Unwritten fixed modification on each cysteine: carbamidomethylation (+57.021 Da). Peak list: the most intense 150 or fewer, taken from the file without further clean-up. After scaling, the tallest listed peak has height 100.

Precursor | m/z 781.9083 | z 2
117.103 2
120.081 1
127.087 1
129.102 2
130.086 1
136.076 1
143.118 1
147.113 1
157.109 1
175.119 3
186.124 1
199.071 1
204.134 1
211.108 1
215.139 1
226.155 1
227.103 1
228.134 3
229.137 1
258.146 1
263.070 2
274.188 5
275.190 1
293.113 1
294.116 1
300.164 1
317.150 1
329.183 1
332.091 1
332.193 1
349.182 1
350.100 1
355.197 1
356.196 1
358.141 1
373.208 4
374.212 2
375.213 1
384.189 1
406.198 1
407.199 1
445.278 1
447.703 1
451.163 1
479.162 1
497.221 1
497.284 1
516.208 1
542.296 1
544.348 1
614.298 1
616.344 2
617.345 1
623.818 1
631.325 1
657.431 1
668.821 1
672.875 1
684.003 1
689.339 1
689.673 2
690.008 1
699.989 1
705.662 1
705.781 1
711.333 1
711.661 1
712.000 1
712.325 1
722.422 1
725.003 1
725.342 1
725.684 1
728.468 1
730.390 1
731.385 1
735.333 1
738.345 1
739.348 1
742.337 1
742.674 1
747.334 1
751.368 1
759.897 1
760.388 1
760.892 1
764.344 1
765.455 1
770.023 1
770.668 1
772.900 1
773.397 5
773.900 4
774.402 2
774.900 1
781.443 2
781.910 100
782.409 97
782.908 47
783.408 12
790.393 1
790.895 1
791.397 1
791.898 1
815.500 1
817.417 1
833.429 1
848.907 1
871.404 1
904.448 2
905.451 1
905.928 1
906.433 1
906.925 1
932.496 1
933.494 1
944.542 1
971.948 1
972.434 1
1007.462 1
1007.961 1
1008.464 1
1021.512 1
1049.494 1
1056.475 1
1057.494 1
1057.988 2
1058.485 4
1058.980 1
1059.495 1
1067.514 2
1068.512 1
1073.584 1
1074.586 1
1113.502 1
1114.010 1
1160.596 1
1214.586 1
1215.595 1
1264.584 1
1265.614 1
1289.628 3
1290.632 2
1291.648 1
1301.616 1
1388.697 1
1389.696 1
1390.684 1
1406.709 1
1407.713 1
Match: RVGGATYQVPMEVR (prob. 0.90)
Error: -0.9 ppm | Matched intensity: 78% | Cleavages seen: 7 of 13 | Measured neutral mass: 1561.802 Da | Residues whose order the peaks leave open: V2-T6, Y7-Q8, P10-M11
Interpreted peaks:
ion	m/z
y1	175.119
y2	274.188
y5	631.325
y6	730.390
y8	1021.512
y13	1406.709
b8	833.429
b9	932.496
b11	1160.596
b12	1289.628
b13	1388.697
y1-18	157.109
y5-17	614.298
p-18^2+	772.900
p-17^2+	773.397
p^2+	781.910
int(PME)	358.141
immonium Y	136.076
y2 isotope	275.190
p-17^2+ isotope	773.900
p-17^2+ 2nd isotope	774.402
p-17^2+ 3rd isotope	774.900
p^2+ isotope	782.409
p^2+ 2nd isotope	782.908
p^2+ 3rd isotope	783.408
b9 isotope	933.494
b12 isotope	1290.632
b13 isotope	1389.696
y13 isotope	1407.713

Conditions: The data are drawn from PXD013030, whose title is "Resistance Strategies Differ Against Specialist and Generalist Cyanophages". Sample details: organism: Synechococcus; treatment: cyanophage infection. Digestion enzyme: trypsin. Fragment spectra were generated by HCD and measured on Q Exactive.